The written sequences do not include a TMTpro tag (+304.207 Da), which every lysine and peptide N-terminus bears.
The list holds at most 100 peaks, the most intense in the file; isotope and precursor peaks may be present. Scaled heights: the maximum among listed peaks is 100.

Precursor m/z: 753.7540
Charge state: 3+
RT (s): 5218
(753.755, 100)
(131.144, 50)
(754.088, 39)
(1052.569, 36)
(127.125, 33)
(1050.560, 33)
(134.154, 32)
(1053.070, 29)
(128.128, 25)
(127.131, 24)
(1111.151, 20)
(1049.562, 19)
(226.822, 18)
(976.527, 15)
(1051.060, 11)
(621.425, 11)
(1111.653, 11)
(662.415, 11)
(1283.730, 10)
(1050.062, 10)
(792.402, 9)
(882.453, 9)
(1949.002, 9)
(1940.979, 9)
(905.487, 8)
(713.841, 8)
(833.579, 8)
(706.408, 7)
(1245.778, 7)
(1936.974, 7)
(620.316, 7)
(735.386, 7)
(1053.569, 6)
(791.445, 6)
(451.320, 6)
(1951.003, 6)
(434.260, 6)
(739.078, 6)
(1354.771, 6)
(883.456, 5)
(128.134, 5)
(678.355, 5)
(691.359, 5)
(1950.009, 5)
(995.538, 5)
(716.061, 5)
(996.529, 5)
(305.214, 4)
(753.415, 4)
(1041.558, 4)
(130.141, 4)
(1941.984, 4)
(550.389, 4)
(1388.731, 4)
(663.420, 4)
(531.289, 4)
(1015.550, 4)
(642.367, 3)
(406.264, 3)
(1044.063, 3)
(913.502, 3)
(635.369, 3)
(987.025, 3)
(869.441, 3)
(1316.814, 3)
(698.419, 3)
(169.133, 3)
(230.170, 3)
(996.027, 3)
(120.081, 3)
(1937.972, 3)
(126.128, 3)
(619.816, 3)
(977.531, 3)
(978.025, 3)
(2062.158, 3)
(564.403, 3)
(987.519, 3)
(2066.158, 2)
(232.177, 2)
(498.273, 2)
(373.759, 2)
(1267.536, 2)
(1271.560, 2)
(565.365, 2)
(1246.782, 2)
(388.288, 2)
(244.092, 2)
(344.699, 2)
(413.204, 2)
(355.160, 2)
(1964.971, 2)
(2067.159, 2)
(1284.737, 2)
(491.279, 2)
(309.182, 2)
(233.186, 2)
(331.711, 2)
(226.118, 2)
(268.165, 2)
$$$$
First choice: EGEATLAPSLDLVGKI, carrying a potassium ion in place of a proton (+37.956 Da) at an undetermined site
ID confidence: probable
Precursor neutral mass: 2258.240 Da
Fragment annotation: 126.128 tag reporter; 127.125 tag reporter; 127.131 tag reporter; 128.128 tag reporter; 128.134 tag reporter; 130.141 tag reporter; 131.144 tag reporter; 134.154 tag reporter; 305.214 tag ion; 406.264 a1; 434.260 b1; 491.279 b2; 564.403 y2; 620.316 b3; 621.425 y3; 642.367 y9 2+; 691.359 b4; 753.755 parent 3+; 754.088 parent 3+ isotope; 792.402 b5; 833.579 y5; 905.487 b6; 913.502 y15 2+; 976.527 b7; 977.531 b7 isotope; 1283.730 y9; 1284.737 y9 isotope; 1354.771 y10

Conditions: Digestion enzyme: trypsin. Source instrument: Orbitrap Fusion Lumos.